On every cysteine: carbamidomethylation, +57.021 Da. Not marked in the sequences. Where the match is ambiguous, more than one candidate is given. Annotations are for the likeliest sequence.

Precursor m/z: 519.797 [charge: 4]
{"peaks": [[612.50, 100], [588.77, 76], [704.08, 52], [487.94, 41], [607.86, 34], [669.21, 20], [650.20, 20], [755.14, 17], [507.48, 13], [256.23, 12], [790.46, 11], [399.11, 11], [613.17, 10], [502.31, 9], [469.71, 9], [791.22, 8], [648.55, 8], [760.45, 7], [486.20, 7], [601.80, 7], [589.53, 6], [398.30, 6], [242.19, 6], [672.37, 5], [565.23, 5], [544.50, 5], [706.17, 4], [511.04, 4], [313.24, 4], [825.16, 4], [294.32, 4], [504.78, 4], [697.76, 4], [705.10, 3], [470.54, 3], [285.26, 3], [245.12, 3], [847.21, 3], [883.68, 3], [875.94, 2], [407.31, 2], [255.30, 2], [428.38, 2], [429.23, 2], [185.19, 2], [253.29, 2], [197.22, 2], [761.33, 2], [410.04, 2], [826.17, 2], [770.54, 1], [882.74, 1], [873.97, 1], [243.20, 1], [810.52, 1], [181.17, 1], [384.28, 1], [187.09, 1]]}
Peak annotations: 612.50 y16(3+); 588.77 y15(3+); 704.08 y12(2+); 607.86 b17(3+); 669.21 y18(3+); 650.20 y17(3+); 507.48 y4; 256.23 y2; 399.11 y10(3+); 469.71 y12(3+); 760.45 y13(2+); 242.19 b3; 313.24 b4; 825.16 y14(2+); 428.38 b5
Suggested sequence: AGLADEIPDIK[Label:13C(6)15N(2)]IEVPK[Label:13C(6)15N(2)]DTK[Label:13C(6)15N(2)]
Probability: 0.99
Mods: a heavy SILAC label on K11, a heavy SILAC label on K16 and a heavy SILAC label on K19
Molecular formula: C73[13C]18H154N16[15N]6O31
Theoretical neutral mass: 2075.1576 Da
Matched intensity: 64%
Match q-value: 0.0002
Protein: Arginine--tRNA ligase (argS, A6QER9)
Position in protein: 22-40
Species: Staphylococcus aureus

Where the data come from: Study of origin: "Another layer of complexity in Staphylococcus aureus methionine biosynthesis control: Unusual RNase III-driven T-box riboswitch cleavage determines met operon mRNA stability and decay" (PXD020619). This sample is of Staphylococcus aureus subsp. aureus str. Newman origin. The study examines how a T-box riboswitch and RNase III/RNase J-mediated RNA decay control the methionine biosynthesis operon metICFE-mdh in Staphylococcus aureus. For proteomics, bacteria grown in chemically defined medium without methionine were given methionine and sampled over time, both for label-free protein quantification and for protein half-life determination by a SILAC-style heavy/light arginine and lysine medium switch. Sample details: strain: Newman; material: cells; medium: chemically defined medium without methionine; treatment: methionine addition after methionine deprivation; dose: 10 mM methionine. The protein sample was treated with trypsin for digestion. Fragments were measured at unit resolution, so match them within 0.5 m/z.